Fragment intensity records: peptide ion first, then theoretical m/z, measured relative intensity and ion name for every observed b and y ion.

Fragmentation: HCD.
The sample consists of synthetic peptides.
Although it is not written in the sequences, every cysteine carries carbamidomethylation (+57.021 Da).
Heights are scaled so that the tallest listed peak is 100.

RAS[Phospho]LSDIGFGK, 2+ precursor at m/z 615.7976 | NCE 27
> x 147.1128 | relInt 46 | id y1
> x 204.1343 | relInt 75 | id y2
> x 228.1455 | relInt 24 | id b2
> x 351.2027 | relInt 30 | id y3
> x 408.2242 | relInt 45 | id y4
> x 521.3082 | relInt 100 | id y5
> x 636.3351 | relInt 6 | id y6
> x 710.2869 | relInt 54 | id b6
> x 723.3672 | relInt 12 | id y7
> x 823.3710 | relInt 18 | id b7
> x 836.4512 | relInt 27 | id y8
> x 880.3924 | relInt 36 | id b8
> x 1003.4496 | relInt 10 | id y9
> x 1027.4608 | relInt 32 | id b9
> x 1084.4823 | relInt 20 | id b10

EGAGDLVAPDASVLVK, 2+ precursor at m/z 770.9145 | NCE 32
> x 147.1128 | relInt 8 | id y1
> x 187.0713 | relInt 12 | id b2
> x 246.1812 | relInt 7 | id y2
> x 258.1085 | relInt 6 | id b3
> x 315.1299 | relInt 3 | id b4
> x 359.2653 | relInt 19 | id y3
> x 414.7449 | relInt 3 | id y8 2+
> x 430.1569 | relInt 19 | id b5
> x 450.2635 | relInt 1 | id y9 2+
> x 458.3337 | relInt 8 | id y4
> x 543.2409 | relInt 17 | id b6
> x 545.3657 | relInt 8 | id y5
> x 616.4028 | relInt 16 | id y6
> x 642.3093 | relInt 10 | id b7
> x 713.3464 | relInt 5 | id b8
> x 731.4298 | relInt 5 | id y7
> x 828.4825 | relInt 85 | id y8
> x 899.5197 | relInt 100 | id y9
> x 998.5881 | relInt 47 | id y10
> x 1111.6721 | relInt 13 | id y11
> x 1226.6991 | relInt 5 | id y12
> x 1283.7206 | relInt 7 | id y13

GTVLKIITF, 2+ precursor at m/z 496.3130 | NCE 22
> x 159.0764 | relInt 25 | id b2
> x 166.0863 | relInt 98 | id y1
> x 258.1448 | relInt 13 | id b3
> x 267.1339 | relInt 100 | id y2
> x 363.2496 | relInt 2 | id b7 2+
> x 371.2289 | relInt 15 | id b4
> x 380.2180 | relInt 5 | id y3
> x 413.7735 | relInt 9 | id b8 2+
> x 417.2784 | relInt 46 | id y7 2+
> x 467.8022 | relInt 2 | id y8 2+
> x 493.3021 | relInt 4 | id y4
> x 499.3239 | relInt 4 | id b5
> x 612.4079 | relInt 22 | id b6
> x 621.3970 | relInt 50 | id y5
> x 725.4920 | relInt 84 | id b7
> x 734.4811 | relInt 87 | id y6
> x 826.5397 | relInt 80 | id b8
> x 833.5495 | relInt 45 | id y7

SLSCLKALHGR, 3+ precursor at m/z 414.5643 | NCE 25
> x 175.1190 | relInt 1 | id y1
> x 185.1033 | relInt 2 | id y3 2+
> x 201.1234 | relInt 9 | id b2
> x 232.1404 | relInt 3 | id y2
> x 341.2114 | relInt 1 | id y6 2+
> x 369.1993 | relInt 5 | id y3
> x 397.7534 | relInt 4 | id y7 2+
> x 477.7687 | relInt 7 | id y8 2+
> x 482.2834 | relInt 3 | id y4
> x 521.2847 | relInt 100 | id y9 2+
> x 553.3205 | relInt 9 | id y5
> x 577.8268 | relInt 6 | id y10 2+
> x 681.4155 | relInt 5 | id y6
> x 794.4995 | relInt 3 | id y7

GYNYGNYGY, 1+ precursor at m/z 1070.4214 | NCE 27
> x 182.0812 | relInt 4 | id y1
> x 221.0921 | relInt 20 | id b2
> x 239.1026 | relInt 4 | id y2
> x 335.1350 | relInt 100 | id b3
> x 402.1660 | relInt 22 | id y3
> x 498.1983 | relInt 37 | id b4
> x 516.2089 | relInt 7 | id y4
> x 555.2198 | relInt 27 | id b5
> x 573.2303 | relInt 9 | id y5
> x 669.2627 | relInt 19 | id b6
> x 736.2937 | relInt 19 | id y6
> x 832.3260 | relInt 44 | id b7
> x 850.3366 | relInt 6 | id y7
> x 889.3475 | relInt 7 | id b8

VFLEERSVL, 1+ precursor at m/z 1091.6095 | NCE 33
> x 247.1441 | relInt 54 | id b2
> x 360.2282 | relInt 24 | id b3
> x 474.3035 | relInt 50 | id y4
> x 489.2708 | relInt 16 | id b4
> x 603.3461 | relInt 100 | id y5
> x 618.3134 | relInt 12 | id b5
> x 732.3887 | relInt 10 | id y6
> x 774.4145 | relInt 51 | id b6
> x 845.4727 | relInt 9 | id y7
> x 861.4465 | relInt 24 | id b7
> x 960.5149 | relInt 23 | id b8
> x 992.5411 | relInt 6 | id y8